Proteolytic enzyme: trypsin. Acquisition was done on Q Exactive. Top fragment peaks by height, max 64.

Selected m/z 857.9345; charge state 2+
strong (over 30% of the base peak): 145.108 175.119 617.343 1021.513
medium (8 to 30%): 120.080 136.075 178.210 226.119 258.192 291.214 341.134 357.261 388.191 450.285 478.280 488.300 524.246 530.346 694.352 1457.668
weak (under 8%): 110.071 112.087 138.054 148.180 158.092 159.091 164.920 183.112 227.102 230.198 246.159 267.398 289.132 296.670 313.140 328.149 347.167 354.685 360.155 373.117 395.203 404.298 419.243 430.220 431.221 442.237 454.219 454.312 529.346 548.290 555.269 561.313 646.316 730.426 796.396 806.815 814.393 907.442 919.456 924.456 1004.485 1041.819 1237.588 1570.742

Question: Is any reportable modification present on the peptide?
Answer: Yep: an iTRAQ 4-plex tag on the N-terminus.

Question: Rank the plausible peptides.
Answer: {"(itraq4)-LGYTDPQFTELMR": "near certain"}

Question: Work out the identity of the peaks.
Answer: R-NH3 immonium = 112.087 | F immonium = 120.080 | Y immonium = 136.075 | intact tag = 145.108 | y1-NH3 = 158.092 | y1 = 175.119 | internal PQ = 226.119 | a1 = 230.198 | b1 = 258.192 | y2-NH3 = 289.132 | y3 = 419.243 | a3 = 450.285 | y7-NH3²⁺ = 454.219 | b3 = 478.280 | y4 = 548.290 | b4-H2O = 561.313 | b5 = 694.352 | y6 = 796.396 | y7-NH3 = 907.442 | b7 = 919.456 | y7 = 924.456 | y8-NH3 = 1004.485 | y8 = 1021.513 | y10 = 1237.588 | y12 = 1457.668

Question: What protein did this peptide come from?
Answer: Citrate synthase, mitochondrial (Cs, Q9CZU6), residues 244 to 256; it is shared, with other genes numbering 1.

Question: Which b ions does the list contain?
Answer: b1, b3, b5 and b7.